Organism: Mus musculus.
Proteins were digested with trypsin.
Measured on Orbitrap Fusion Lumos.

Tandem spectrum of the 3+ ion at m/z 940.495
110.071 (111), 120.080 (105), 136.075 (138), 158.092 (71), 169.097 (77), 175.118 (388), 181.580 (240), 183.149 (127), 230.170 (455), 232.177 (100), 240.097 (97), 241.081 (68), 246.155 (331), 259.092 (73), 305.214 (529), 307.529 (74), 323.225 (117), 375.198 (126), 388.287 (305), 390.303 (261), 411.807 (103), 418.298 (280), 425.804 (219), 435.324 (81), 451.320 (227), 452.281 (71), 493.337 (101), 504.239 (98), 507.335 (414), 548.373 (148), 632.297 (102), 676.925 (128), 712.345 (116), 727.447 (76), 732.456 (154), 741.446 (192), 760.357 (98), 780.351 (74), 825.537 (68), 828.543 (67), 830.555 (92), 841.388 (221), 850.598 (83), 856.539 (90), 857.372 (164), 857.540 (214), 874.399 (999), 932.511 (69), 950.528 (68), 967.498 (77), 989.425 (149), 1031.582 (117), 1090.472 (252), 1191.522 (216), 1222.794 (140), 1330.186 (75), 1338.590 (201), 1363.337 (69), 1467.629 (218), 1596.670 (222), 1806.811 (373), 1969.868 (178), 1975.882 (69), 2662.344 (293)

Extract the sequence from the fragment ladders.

A precursor at m/z 940.495 with charge 3+ means a neutral mass of 2818.463 Da.

y series, C-terminal end first, starting from the mass of water plus a proton (19.018):
y1 175.118: +156.100 = R
y2 246.155: +71.037 = A
y3 375.198: +129.043 = E
y4 504.239: +129.041 = E
y5 632.297: +128.058 = Q
y6 760.357: +128.060 = Q
y7 874.399: +114.042 = N
y8 989.425: +115.026 = D
y9 1090.472: +101.047 = T
y10 1191.522: +101.050 = T
y11 1338.590: +147.068 = F
y12 1467.629: +129.039 = E
y13 1596.670: +129.041 = E
y15 1806.811: +210.141 = a gap that may be L/I + P (this step gives no order)
y16 1969.868: +163.057 = Y
MH+ exceeds the last y ion by 849.60, corresponding to a gap that may be K(+304.21) + L/I, after taking off the terminal +304.21 (this step gives no order)

Start at 1.007 (a proton) and follow the b series from the N-terminus:
b1 418.298: +417.291 = L/I with the terminal +304.21
b2 850.598: +432.300 = K(+304.21)

That gives (+304.21)-LK(+304.21)Y<210.141>EEFTTDNQQEEAR; these steps do not settle the rest. I and L are not distinguished.

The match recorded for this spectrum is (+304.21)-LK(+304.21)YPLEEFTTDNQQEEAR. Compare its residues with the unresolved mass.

- PL: calculated 210.137, observed 210.141
Peptide mass: 2818.463 Da (calculated).

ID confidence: high
Fragment annotation: 120.080 -> imm(F); 136.075 -> imm(Y); 158.092 -> y1-NH3; 175.118 -> y1; 241.081 -> int EE-H2O; 246.155 -> y2; 259.092 -> int EE; 305.214 -> whole tag; 375.198 -> y3; 390.303 -> a1; 418.298 -> b1; 425.804 -> b2++; 504.239 -> y4; 507.335 -> b3++; 632.297 -> y5; 676.925 -> b6++; 741.446 -> b7++; 760.357 -> y6; 850.598 -> b2; 857.372 -> y7-NH3; 874.399 -> y7; 989.425 -> y8; 1090.472 -> y9; 1191.522 -> y10; 1338.590 -> y11; 1467.629 -> y12; 1596.670 -> y13; 1806.811 -> y15; 1969.868 -> y16